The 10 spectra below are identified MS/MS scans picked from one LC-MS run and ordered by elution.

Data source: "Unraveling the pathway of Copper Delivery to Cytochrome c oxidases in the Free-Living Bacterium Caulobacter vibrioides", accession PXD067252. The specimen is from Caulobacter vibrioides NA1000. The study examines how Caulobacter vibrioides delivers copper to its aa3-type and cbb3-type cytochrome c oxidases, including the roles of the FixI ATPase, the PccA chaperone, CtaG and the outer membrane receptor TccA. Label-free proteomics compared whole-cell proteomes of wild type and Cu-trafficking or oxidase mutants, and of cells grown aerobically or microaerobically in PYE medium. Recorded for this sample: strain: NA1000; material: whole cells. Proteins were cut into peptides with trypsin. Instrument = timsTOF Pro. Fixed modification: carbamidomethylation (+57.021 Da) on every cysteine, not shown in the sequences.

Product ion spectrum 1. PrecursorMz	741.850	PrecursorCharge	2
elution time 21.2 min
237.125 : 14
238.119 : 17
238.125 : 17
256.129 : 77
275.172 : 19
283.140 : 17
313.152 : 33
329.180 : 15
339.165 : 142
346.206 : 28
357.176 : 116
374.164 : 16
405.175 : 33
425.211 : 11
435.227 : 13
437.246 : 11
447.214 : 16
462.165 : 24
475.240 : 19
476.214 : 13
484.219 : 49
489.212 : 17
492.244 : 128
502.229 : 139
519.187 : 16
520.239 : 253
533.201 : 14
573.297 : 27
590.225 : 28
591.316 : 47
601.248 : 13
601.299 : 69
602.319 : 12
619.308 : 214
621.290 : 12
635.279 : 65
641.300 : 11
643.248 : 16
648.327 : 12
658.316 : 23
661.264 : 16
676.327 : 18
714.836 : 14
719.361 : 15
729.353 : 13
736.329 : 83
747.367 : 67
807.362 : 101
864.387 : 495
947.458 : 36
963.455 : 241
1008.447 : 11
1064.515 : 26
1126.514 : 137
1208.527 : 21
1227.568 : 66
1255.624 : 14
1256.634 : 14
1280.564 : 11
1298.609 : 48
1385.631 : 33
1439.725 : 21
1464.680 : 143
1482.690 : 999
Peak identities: y3 +AGK = 275.172 | y4 +A = 346.206 | y6 +CE = 635.279 | y7 +T = 736.329 | y8 +A = 807.362 | y9 +G = 864.387 | y10 +V = 963.455 | y11 +Y = 1126.514 | y12 +T = 1227.568 | y13 +A = 1298.609 | y14 +S = 1385.631 | b3 +PSA = 256.129 | b4 +T = 357.176 | b5 +Y = 520.239 | b6 +V = 619.308 | b7 +G = 676.327 | b8 +A = 747.367 | b10 +TC = 1008.447 | b12 +EA = 1208.527 | y4-NH3 = 329.180 | y13-NH3++ = 641.300 | b3-H2O = 238.119 | b4-H2O = 339.165 | b5-H2O = 502.229 | b6-H2O = 601.299 | b7-H2O = 658.316 | b8-H2O = 729.353 | a5 = 492.244 | a6 = 591.316 | precursor = 1482.690 | internal ATYV = 435.227 | internal ATCE = 462.165
Interpretation: PSATYVGATCEAAGK
Assignment confidence: very strong
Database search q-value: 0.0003
Source protein: TonB-dependent receptor (CCNA_00615, A0A0H3C5V2)
Residues the ladder does not order: A13-K15

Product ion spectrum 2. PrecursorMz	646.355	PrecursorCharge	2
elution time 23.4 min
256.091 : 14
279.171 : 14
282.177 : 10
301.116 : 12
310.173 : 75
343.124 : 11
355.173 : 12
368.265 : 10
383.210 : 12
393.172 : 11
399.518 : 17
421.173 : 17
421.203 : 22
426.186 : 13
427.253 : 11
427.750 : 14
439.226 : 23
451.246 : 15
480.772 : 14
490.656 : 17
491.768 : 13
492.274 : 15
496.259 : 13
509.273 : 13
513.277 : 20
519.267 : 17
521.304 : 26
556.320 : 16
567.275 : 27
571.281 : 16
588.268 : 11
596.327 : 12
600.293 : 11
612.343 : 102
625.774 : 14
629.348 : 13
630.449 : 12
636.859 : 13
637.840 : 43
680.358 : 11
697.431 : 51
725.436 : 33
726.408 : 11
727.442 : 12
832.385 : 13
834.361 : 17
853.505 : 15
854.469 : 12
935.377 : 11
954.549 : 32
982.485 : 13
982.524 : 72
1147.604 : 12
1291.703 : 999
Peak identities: y2 +YK = 310.173 | y4 +Q(deam)Q = 567.275 | y5 +L = 680.358 | b4 = 513.277 | b5 +V = 612.343 | b6 +L = 725.436 | b7 +Q(deam) = 854.469 | b8 +Q = 982.524 | b8++ = 491.768 | y3-NH3 = 421.203 | a6 = 697.431 | precursor-NH3++ = 637.840 | precursor = 1291.703 | internal Q(deam)QY = 421.173 | b8++ isotope = 492.274
Interpretation: RVQEVLQ(deam)QYK
Assignment confidence: strong
Runners-up: RVQEVLQQ(deam)YK (very weak)
Source protein: ATP synthase subunit beta (atpD, Q9A2V9)
Residues the ladder does not order: R1-E4, Y9-K10

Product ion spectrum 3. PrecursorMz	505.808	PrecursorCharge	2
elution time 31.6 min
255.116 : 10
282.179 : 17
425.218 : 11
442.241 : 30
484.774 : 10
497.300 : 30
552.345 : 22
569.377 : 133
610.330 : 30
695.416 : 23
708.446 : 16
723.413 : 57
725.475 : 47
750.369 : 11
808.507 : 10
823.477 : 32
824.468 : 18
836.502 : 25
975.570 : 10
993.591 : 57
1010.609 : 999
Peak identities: y5 = 569.377 | y6 +R = 725.475 | b4 = 442.241 | b6 +PA = 610.330 | b7 +L = 723.413 | b8 +L = 836.502 | y5-NH3 = 552.345 | y6-NH3 = 708.446 | y7-NH3 = 823.477 | b4-NH3 = 425.218 | a7 = 695.416 | a8 = 808.507 | precursor-NH3++ = 497.300 | precursor = 1010.609 | internal PAL = 282.179
Interpretation: GLDRPALLR
Assignment confidence: very strong
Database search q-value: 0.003
Source protein: phosphoenolpyruvate--protein phosphotransferase (ptsP, A0A0H3C823)
Residues the ladder does not order: G1-D3, P5-A6

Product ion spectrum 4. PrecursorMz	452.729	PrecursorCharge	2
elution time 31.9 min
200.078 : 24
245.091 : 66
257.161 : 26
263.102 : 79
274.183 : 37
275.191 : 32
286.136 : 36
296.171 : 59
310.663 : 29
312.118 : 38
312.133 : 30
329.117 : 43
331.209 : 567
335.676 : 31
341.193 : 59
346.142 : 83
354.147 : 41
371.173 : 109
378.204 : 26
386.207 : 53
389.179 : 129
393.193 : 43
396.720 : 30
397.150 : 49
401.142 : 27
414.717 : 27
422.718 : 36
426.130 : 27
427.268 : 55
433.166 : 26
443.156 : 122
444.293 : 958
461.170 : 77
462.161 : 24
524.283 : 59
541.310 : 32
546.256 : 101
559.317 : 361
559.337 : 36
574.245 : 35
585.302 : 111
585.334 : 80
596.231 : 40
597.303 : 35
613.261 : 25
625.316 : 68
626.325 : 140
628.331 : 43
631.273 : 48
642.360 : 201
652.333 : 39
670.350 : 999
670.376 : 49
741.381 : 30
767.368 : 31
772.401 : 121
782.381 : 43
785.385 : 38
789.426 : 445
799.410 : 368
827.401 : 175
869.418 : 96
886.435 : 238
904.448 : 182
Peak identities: y2 +VR = 274.183 | y3 +G = 331.209 | y4 +I = 444.293 | y5 +D = 559.317 | y6 +T(-h2o) = 642.360 | y7 +F = 789.426 | b2 +DF = 263.102 | b3 +T(-h2o) = 346.142 | b4 +D = 461.170 | b5 +I = 574.245 | b6 +G = 631.273 | y2-NH3 = 257.161 | y4-NH3 = 427.268 | y5-H2O = 541.310 | y7-NH3 = 772.401 | y7-H2O++ = 386.207 | b2-H2O = 245.091 | b4-H2O = 443.156 | b6-H2O = 613.261 | a5 = 546.256 | precursor = 904.448
Interpretation: DFT(-h2o)DIGVR
Assignment confidence: strong
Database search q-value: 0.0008
Source protein: Dihydroorotase (CCNA_00392, A0A0H3C5S1)
Residues the ladder does not order: V7-R8

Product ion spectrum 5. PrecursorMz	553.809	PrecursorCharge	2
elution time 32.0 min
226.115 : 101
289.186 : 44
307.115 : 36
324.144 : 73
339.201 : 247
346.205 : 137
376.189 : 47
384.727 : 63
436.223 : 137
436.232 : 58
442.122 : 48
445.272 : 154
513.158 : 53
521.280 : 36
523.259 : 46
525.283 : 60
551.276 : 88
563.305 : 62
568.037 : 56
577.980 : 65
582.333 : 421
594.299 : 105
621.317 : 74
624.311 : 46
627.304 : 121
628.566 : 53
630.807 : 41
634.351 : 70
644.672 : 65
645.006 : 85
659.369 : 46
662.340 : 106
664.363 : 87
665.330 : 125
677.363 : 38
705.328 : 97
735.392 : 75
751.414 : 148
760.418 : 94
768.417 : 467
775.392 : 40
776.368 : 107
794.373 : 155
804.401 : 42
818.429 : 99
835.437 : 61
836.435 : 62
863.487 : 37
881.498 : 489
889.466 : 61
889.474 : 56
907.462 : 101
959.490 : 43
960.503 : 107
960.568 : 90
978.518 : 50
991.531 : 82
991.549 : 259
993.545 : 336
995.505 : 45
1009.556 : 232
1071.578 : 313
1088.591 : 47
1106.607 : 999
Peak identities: y3 +AAK = 289.186 | y4 +G = 346.205 | y5 +V = 445.272 | y6 +H = 582.333 | y7 +W = 768.417 | y8 +L = 881.498 | y9 +Q = 1009.556 | b2 +PQ = 226.115 | b3 +L = 339.201 | b4 +W = 525.283 | b5 +H = 662.340 | b7 +VG = 818.429 | b8 +A = 889.466 | b9 +A = 960.503 | b8-H2O++ = 436.232 | precursor = 1106.607
Interpretation: PQLWHVGAAK
Assignment confidence: very strong
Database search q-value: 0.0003
Source protein: Old yellow enzyme (OYE)-family NADH:flavin oxidoreductase (CCNA_02213, A0A0H3C8H7)
Residues the ladder does not order: none

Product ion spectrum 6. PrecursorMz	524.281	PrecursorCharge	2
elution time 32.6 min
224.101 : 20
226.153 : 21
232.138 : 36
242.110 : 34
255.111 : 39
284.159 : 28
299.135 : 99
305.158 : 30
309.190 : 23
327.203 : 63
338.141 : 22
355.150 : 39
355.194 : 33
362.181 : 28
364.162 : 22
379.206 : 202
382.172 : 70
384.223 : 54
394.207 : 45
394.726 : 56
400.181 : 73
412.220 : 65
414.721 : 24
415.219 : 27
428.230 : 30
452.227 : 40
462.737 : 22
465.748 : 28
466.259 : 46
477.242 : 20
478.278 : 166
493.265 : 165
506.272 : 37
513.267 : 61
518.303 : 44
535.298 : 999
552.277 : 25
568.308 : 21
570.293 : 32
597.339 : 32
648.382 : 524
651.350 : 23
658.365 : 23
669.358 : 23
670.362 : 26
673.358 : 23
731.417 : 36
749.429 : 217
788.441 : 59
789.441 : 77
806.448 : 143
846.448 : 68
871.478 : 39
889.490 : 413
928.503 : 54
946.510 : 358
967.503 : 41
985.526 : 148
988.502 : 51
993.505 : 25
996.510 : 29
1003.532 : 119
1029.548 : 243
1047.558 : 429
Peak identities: y2 +GR = 232.138 | y3 +F = 379.206 | y4 +V = 478.278 | y5 +G = 535.298 | y6 +L = 648.382 | y7 +T = 749.429 | y8 +G = 806.448 | y9 +T(-h2o) = 889.490 | y10 +G = 946.510 | b3 +TGT(-h2o) = 242.110 | b4 +G = 299.135 | b5 +T = 400.181 | b6 +L = 513.267 | b7 +G = 570.293 | b8 +V = 669.358 | y3-NH3 = 362.181 | y7-H2O = 731.417 | y8-H2O = 788.441 | y8-H2O++ = 394.726 | y9-H2O = 871.478 | y10-H2O = 928.503 | b3-H2O = 224.101 | b5-H2O = 382.172 | b7-H2O = 552.277 | b8-H2O = 651.350 | precursor = 1047.558
Interpretation: TGT(-h2o)GTLGVFGR
Assignment confidence: strong
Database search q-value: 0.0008
Source protein: Thymidylate synthase (thyA, Q9A6H0)
Residues the ladder does not order: G10-R11

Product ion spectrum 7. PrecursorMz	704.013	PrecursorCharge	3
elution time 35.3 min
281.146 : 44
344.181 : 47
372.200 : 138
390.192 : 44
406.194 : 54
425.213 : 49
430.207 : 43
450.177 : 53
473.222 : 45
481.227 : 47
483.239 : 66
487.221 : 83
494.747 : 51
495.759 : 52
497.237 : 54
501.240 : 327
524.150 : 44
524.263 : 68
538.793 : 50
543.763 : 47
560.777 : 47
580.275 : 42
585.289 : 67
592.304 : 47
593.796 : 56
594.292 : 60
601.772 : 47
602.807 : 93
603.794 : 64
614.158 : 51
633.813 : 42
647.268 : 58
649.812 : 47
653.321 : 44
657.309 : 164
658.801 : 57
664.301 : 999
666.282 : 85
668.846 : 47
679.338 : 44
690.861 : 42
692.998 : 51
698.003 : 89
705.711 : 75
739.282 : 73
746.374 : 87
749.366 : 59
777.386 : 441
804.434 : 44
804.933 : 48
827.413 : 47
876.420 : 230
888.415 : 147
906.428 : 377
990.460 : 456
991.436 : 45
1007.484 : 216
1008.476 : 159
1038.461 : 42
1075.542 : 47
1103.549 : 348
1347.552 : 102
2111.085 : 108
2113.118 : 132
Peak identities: y3 +NT(-h2o)R = 372.200 | y4 +E = 501.240 | y5 +Y = 664.301 | y6 +I = 777.386 | y7 +E = 906.428 | y8 +T = 1007.484 | y9++ +L = 560.777 | y11++ +AN = 653.321 | b8 = 876.420 | b9 +N = 990.460 | b10 +L = 1103.549 | b11++ +T = 602.807 | y4-H2O = 483.239 | y5-NH3 = 647.268 | y7-H2O = 888.415 | b8-NH3++ = 430.207 | b9-NH3++ = 487.221 | b10-NH3++ = 543.763 | b11-H2O++ = 593.796 | b11-NH3++ = 594.292 | b12-NH3++ = 658.801 | precursor-H2O+++ = 698.003 | internal LTE = 344.181 | internal EIY = 406.194
Interpretation: YGLREEGANLTEIYENT(-h2o)R
Assignment confidence: strong
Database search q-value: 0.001
Source protein: Glutamyl-tRNA(Gln) amidotransferase subunit A (gatA, B8GZJ5)
Residues the ladder does not order: Y1-G7, N16-R18

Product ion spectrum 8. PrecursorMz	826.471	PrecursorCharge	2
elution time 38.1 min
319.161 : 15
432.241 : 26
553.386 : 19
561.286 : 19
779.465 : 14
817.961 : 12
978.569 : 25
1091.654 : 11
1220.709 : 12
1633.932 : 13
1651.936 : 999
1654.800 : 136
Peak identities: y3 +DGK = 319.161 | y4 +L = 432.241 | y5 +E = 561.286 | b5 = 553.386 | b7 +PE = 779.465 | b10 +AGA = 978.569 | b11 +I = 1091.654 | b12 +E = 1220.709 | precursor-NH3++ = 817.961 | precursor = 1651.936
Interpretation: LGLLRPEAGAIELDGK
Assignment confidence: strong
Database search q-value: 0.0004
Source protein: Organic solvent resistance transport system ATP-binding protein (CCNA_03810, A0A0H3CG33)
Residues the ladder does not order: L1-R5, P6-E7, A8-A10, D14-K16

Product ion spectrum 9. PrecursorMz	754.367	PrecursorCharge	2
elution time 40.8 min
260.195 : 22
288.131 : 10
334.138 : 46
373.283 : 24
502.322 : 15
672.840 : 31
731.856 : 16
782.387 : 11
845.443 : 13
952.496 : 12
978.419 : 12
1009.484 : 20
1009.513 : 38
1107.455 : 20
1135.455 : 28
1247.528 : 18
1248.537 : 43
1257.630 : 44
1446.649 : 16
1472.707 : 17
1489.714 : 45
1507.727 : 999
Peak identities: y2 +LK = 260.195 | y3 +I = 373.283 | y4 +E = 502.322 | y6 +E(na)E = 782.387 | y8 +AV = 952.496 | y9 +G = 1009.513 | y11 +TF = 1257.630 | y12++ +S = 672.840 | b10 = 1135.455 | b11 +I = 1248.537 | b3-H2O = 334.138 | a10 = 1107.455 | precursor = 1507.727
Interpretation: YSTFGAVEEEILK with a sodium ion in place of a proton (+21.982 Da) (unlocalised)
Assignment confidence: strong
Source protein: Alanine dehydrogenase (CCNA_03689, A0A0H3CC84)

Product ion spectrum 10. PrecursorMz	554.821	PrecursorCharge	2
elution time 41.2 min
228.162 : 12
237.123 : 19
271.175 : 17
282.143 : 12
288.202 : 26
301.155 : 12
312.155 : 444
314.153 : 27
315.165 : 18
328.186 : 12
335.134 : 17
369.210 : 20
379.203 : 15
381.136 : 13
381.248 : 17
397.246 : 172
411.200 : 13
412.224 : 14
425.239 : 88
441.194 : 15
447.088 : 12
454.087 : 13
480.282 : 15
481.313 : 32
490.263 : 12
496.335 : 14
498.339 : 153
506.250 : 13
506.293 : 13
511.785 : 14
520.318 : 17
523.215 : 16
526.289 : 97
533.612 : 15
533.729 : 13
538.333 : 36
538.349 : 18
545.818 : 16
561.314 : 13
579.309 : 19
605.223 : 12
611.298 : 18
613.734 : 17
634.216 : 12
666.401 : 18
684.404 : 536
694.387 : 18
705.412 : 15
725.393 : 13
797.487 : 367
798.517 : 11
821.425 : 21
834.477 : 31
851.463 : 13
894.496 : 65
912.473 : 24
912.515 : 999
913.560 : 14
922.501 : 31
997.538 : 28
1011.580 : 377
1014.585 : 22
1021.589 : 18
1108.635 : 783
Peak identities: y2 +LR = 288.202 | y4 +PL = 498.339 | y6 +EG = 684.404 | y7 +L = 797.487 | y8 +D = 912.515 | y9 +V = 1011.580 | y9++ = 506.293 | b3 +PVD = 312.155 | b4 +L = 425.239 | b6 +EG = 611.298 | y2-NH3 = 271.175 | y4-NH3 = 481.313 | y5-NH3 = 538.333 | y6-H2O = 666.401 | y8-H2O = 894.496 | a4 = 397.246 | precursor-H2O++ = 545.818 | precursor = 1108.635 | internal VDL = 328.186 | internal GPLL = 381.248
Interpretation: PVDLEGPLLR
Assignment confidence: very strong
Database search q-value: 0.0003
Source protein: Cystathionine beta-lyase (CCNA_01491, A0A0H3C825)
Residues the ladder does not order: E5-G6, P7-L8, L9-R10